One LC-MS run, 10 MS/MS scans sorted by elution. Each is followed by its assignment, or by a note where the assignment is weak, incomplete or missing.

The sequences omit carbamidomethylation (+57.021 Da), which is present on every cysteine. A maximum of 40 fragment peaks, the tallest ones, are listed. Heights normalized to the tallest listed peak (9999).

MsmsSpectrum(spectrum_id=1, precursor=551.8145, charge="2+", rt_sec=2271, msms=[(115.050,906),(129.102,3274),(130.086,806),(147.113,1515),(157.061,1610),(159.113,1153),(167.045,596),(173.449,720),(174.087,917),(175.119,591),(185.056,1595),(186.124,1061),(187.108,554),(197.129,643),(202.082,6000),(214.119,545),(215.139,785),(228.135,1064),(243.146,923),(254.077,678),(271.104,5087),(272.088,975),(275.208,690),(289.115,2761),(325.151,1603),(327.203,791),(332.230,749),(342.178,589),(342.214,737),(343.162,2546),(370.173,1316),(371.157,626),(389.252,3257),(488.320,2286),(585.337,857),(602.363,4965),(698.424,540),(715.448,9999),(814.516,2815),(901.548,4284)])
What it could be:
- SNSVINVGGKK - 99%
Measured neutral mass: 1101.614 Da
What each peak is:
m/z 115.050: internal-GG
m/z 129.102: y1-H2O
m/z 130.086: y1-NH3
m/z 147.113: y1
m/z 159.113: internal-SV-CO
m/z 174.087: a2
m/z 185.056: b2-NH3
m/z 186.124: internal-GK
m/z 187.108: internal-SV
m/z 202.082: b2
m/z 214.119: internal-NV
m/z 228.135: internal-IN
m/z 243.146: internal-GGK
m/z 271.104: b3-H2O
m/z 272.088: b3-NH3
m/z 275.208: y2
m/z 289.115: b3
m/z 327.203: internal-VIN
m/z 332.230: y3
m/z 342.214: internal-VGGK
m/z 370.173: b4-H2O
m/z 371.157: b4-NH3
m/z 389.252: y4
m/z 488.320: y5
m/z 585.337: y6-NH3
m/z 602.363: y6
m/z 698.424: y7-NH3
m/z 715.448: y7
m/z 814.516: y8
m/z 901.548: y9

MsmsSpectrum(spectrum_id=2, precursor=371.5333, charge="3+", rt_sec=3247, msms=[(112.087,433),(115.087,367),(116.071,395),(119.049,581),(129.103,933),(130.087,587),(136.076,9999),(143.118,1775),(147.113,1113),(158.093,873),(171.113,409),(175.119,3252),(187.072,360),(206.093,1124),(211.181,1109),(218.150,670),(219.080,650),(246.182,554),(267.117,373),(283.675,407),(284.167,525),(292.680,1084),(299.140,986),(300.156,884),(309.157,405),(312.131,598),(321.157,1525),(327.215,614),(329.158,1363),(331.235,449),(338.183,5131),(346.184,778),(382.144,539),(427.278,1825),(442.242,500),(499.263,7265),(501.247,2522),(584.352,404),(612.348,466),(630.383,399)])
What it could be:
- GIRGDLYYR - 99%
Measured neutral mass: 1111.578 Da
What each peak is:
m/z 112.087: immonium R-NH3
m/z 136.076: immonium Y
m/z 143.118: a2
m/z 158.093: y1-NH3
m/z 171.113: b2
m/z 175.119: y1
m/z 321.157: y2-NH3
m/z 327.215: b3
m/z 329.158: internal-RGD
m/z 338.183: y2
m/z 442.242: internal-IRGD
m/z 499.263: b5
m/z 501.247: y3
m/z 584.352: a6
m/z 612.348: b6

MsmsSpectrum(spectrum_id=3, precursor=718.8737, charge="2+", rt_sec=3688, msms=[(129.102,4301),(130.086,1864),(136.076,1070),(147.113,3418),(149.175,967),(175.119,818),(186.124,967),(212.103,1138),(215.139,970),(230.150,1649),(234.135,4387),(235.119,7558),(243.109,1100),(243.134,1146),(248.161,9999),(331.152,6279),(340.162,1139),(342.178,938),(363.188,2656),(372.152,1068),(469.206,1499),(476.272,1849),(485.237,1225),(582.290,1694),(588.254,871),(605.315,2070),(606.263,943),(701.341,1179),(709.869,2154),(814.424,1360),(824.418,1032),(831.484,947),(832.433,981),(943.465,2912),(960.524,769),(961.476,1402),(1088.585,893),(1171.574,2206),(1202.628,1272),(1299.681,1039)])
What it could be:
- HPNQELIEIDTK - 99%
Measured neutral mass: 1435.733 Da
What each peak is:
m/z 129.102: y1-H2O
m/z 130.086: y1-NH3
m/z 147.113: y1
m/z 212.103: internal-PN
m/z 215.139: internal-EL-CO
m/z 230.150: y2-H2O
m/z 235.119: b2
m/z 243.109: internal-NQ
m/z 243.134: internal-EL
m/z 248.161: y2
m/z 331.152: b3-H2O
m/z 340.162: internal-PNQ
m/z 363.188: y3
m/z 372.152: internal-NQE
m/z 469.206: internal-PNQE
m/z 476.272: y4
m/z 485.237: internal-NQEL
m/z 582.290: internal-PNQEL
m/z 588.254: b5-H2O
m/z 605.315: y5
m/z 606.263: b5
m/z 701.341: b6-H2O
m/z 709.869: precursor-H2O++
m/z 814.424: b7-H2O
m/z 831.484: y7
m/z 832.433: b7
m/z 943.465: b8-H2O
m/z 960.524: y8
m/z 961.476: b8
m/z 1088.585: y9
m/z 1171.574: b10-H2O
m/z 1202.628: y10
m/z 1299.681: y11

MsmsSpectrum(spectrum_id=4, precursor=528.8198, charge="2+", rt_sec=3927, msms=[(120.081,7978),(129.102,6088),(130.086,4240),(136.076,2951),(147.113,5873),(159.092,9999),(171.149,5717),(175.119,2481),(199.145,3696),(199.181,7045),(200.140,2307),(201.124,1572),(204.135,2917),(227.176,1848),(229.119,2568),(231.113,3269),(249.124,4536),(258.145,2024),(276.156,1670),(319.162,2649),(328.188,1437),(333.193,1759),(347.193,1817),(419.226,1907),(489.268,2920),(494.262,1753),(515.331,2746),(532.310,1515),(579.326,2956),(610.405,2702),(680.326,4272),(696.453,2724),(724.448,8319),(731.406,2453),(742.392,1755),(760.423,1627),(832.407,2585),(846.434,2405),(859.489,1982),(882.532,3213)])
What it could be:
- RLVIAGNWK - 90%
Measured neutral mass: 1055.625 Da
What each peak is:
m/z 129.102: y1-H2O
m/z 130.086: y1-NH3
m/z 147.113: y1
m/z 159.092: immonium W
m/z 333.193: y2
m/z 610.405: b6
m/z 696.453: a7
m/z 724.448: b7
Looks chimeric with: VVVEVLSQGK, 2+, precursor 529.31. Ions: b2 199.145, y2 204.135, y4 419.226, y5 532.310, y7 760.423, y8 859.489

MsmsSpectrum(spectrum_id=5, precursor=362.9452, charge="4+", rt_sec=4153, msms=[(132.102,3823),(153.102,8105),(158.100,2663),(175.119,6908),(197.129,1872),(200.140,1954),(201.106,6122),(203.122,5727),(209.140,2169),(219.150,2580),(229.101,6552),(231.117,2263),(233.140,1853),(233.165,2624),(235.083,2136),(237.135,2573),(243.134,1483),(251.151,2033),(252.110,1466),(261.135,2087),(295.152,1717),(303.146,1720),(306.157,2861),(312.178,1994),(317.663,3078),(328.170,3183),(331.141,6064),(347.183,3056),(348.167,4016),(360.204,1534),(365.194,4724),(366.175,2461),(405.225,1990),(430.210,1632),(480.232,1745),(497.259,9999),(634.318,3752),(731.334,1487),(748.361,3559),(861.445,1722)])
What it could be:
- IPMVFLNHGQHR - 99%
Measured neutral mass: 1447.752 Da
What each peak is:
m/z 175.119: y1
m/z 295.152: y2-NH3
m/z 312.178: y2
m/z 317.663: y5++
m/z 328.170: internal-PMV
m/z 365.194: internal-LNH
m/z 366.175: y6-NH3++
m/z 480.232: y4-NH3
m/z 497.259: y4
m/z 634.318: y5
m/z 731.334: y6-NH3
m/z 748.361: y6
m/z 861.445: y7

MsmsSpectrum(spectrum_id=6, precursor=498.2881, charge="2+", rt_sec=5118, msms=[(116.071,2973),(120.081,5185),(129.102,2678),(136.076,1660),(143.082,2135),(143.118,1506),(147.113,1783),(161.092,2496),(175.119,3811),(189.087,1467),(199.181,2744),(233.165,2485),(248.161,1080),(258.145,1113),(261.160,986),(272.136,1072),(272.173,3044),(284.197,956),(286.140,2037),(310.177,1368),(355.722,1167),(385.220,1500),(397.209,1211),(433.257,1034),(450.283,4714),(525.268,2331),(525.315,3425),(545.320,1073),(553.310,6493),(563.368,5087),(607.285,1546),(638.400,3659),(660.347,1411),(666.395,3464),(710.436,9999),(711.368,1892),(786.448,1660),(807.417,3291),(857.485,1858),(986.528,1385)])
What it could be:
- DGIFIFKR - 99%
Measured neutral mass: 994.562 Da
What each peak is:
m/z 120.081: immonium F
m/z 175.119: y1
m/z 258.145: a3
m/z 286.140: b3
m/z 355.722: y5++
m/z 433.257: y3-NH3
m/z 450.283: y3
m/z 563.368: y4
m/z 710.436: y5
Looks chimeric with: RDLPAILSVGASYK, 3+, precursor 497.28. Ions: y1 147.113, b2 272.136, y2 310.177, b3 385.220, y3 397.209, y5 525.268, b5 553.310, b6 666.395, y7 711.368

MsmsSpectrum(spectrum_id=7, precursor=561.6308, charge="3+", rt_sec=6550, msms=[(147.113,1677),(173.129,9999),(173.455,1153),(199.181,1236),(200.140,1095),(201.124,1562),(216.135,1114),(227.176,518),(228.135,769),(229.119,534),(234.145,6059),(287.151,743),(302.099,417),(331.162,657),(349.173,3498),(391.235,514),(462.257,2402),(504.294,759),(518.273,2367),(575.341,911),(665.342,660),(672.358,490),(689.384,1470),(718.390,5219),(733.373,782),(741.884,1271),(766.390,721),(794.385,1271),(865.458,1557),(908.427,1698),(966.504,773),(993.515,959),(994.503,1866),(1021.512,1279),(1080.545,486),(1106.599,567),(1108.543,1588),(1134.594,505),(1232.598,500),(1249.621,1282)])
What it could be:
- SLFRVDFENLIDSK - 99%
Measured neutral mass: 1681.871 Da
What each peak is:
m/z 147.113: y1
m/z 173.129: a2
m/z 199.181: internal-LI-CO
m/z 200.140: internal-NL-CO
m/z 201.124: b2
m/z 216.135: y2-H2O
m/z 227.176: internal-LI
m/z 228.135: internal-NL
m/z 229.119: internal-ID
m/z 234.145: y2
m/z 331.162: y3-H2O
m/z 349.173: y3
m/z 462.257: y4
m/z 504.294: b4
m/z 518.273: internal-FRVD
m/z 575.341: y5
m/z 672.358: y6-NH3
m/z 689.384: y6
m/z 718.390: b6
m/z 733.373: y12-NH3++
m/z 741.884: y12++
m/z 865.458: b7
m/z 966.504: a8
m/z 994.503: b8
m/z 1080.545: a9
m/z 1108.543: b9

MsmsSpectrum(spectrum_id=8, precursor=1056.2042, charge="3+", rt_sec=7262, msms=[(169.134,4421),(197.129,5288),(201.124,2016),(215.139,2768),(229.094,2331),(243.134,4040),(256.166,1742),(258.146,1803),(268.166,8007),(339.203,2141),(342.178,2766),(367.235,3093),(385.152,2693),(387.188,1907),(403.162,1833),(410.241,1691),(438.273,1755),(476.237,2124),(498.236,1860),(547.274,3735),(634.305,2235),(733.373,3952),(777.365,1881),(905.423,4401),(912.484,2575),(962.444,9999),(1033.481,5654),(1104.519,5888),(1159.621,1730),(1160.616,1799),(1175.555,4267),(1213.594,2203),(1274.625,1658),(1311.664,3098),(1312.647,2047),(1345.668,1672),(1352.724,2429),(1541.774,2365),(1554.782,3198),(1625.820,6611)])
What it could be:
- ELVSALEEHFGVTAAAPVAVAAAGGATEAAEEK - 90%
Measured neutral mass: 3165.591 Da
What each peak is:
m/z 169.134: internal-PV-CO
m/z 197.129: internal-PV
m/z 201.124: internal-VT
m/z 215.139: a2
m/z 243.134: b2
m/z 258.146: y2-H2O
m/z 268.166: internal-APV
m/z 339.203: internal-AAPV
m/z 367.235: internal-PVAV
m/z 387.188: y3-H2O
m/z 438.273: internal-PVAVA
m/z 476.237: y4
m/z 547.274: y5
m/z 733.373: b14-H2O++
m/z 777.365: y7
m/z 905.423: y9
m/z 962.444: y10
m/z 1033.481: y11
m/z 1104.519: y12
m/z 1175.555: y13
m/z 1274.625: y14
m/z 1311.664: b12
m/z 1345.668: y15
m/z 1541.774: y17
m/z 1554.782: b15
m/z 1625.820: b16

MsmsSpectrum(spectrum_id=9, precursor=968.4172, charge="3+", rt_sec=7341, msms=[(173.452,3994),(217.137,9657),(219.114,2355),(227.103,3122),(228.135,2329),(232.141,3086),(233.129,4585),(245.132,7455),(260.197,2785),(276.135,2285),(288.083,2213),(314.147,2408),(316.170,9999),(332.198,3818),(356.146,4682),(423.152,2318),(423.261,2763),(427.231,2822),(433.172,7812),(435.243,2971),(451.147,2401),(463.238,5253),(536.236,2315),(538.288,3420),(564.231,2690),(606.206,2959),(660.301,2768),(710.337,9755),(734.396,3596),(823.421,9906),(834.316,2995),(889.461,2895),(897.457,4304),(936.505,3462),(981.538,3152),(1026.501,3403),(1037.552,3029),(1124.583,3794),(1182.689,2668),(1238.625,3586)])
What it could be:
- SDNPDYDDIDIPEEMQEYFQINGR - 60%
- something else - 40%
Measured neutral mass: 2902.230 Da
What each peak is:
m/z 232.141: y2
m/z 734.396: y6
m/z 897.457: y7
m/z 1026.501: y8

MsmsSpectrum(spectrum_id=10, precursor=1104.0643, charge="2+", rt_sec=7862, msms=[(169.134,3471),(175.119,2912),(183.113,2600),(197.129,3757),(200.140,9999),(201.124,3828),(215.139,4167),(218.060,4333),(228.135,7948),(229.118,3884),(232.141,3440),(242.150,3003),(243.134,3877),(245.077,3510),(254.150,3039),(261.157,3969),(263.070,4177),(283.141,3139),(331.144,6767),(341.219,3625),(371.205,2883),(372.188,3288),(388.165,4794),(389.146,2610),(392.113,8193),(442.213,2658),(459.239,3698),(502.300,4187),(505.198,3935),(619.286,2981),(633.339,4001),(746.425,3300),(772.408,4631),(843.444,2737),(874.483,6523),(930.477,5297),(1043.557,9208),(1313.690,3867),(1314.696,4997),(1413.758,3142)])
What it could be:
- CGLGVGISSGANFIGALMLQNK - 90%
Measured neutral mass: 2206.114 Da
What each peak is:
m/z 218.060: b2
m/z 242.150: internal-IGA
m/z 261.157: y2
m/z 331.144: b3
m/z 371.205: y3-H2O
m/z 372.188: y3-NH3
m/z 388.165: b4
m/z 502.300: y4
m/z 633.339: y5
m/z 746.425: y6
m/z 874.483: y8
Looks chimeric with: NILEETKVDPANIDEVIVGNVLSAGQAQGVGR, 3+, precursor 1102.58. Ions: y1 175.119, b2 228.135, y2 232.141, b3 341.219, y8 772.408, y9 843.444, y10 930.477, y11 1043.557, y14 1313.690

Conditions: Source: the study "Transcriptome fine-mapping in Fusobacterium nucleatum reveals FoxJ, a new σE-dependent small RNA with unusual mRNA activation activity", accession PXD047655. The analysed material came from Fusobacterium nucleatum subsp. nucleatum ATCC 23726. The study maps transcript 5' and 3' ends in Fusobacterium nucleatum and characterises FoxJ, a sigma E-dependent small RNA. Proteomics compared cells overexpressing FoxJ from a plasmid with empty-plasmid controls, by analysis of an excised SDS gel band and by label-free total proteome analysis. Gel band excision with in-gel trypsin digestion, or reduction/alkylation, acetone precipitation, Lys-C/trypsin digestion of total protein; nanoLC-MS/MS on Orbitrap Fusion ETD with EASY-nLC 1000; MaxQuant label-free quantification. Sample details: strain: ATCC 23726; material: cells; genome: NZ_CP028109.1. The digesting enzyme was trypsin. For these measurements the instrument was Orbitrap Fusion and fragmentation was done by HCD.